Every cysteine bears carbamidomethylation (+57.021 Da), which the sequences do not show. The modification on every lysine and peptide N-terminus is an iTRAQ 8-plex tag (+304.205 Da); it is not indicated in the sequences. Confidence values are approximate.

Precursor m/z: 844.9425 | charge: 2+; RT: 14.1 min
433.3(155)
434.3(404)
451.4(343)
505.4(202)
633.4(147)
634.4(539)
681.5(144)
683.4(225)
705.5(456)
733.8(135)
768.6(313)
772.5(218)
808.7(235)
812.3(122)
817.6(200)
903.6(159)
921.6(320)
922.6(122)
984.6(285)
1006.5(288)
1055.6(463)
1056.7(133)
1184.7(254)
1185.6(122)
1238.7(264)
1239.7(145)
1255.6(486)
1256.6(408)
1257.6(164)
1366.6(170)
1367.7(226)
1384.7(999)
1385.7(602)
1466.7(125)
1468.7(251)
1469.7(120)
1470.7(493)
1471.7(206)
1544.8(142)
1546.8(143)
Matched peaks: 634.4 -> b3, 1255.6 -> y9, 1055.6 -> y7, 705.5 -> b4, 1256.6 -> y9 isotope, 434.3 -> b1, 451.4 -> y1, 921.6 -> b6, 768.6 -> y4, 984.6 -> y6, 1238.7 -> b9 or y9-NH3, 1184.7 -> y8, 505.4 -> b2, 903.6 -> b6-H2O, 433.3 -> y1-H2O, 681.5 -> y3, 1056.7 -> y7 isotope, 922.6 -> b6 isotope, 1185.6 -> y8 isotope
Proposed peptide: EAEASESTEK - almost certain
PTMs: only the fixed ones
Calculated mass: 1687.8726 Da
Bonds covered: 7 of 9
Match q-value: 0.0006
Precursor neutral mass: 1687.870 Da

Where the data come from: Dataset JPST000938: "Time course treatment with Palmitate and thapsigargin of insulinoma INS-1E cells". The material is from Rattus rattus. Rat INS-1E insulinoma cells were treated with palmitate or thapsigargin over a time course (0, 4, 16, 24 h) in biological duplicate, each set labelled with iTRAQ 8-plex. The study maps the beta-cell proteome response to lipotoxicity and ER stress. Recorded for this sample: material: INS-1E insulinoma cells; strain: INS-1E. Digested with trypsin. Instrument and fragmentation method: LTQ Orbitrap Velos, CID. Low-resolution MS/MS; allow 0.5 m/z on fragment masses.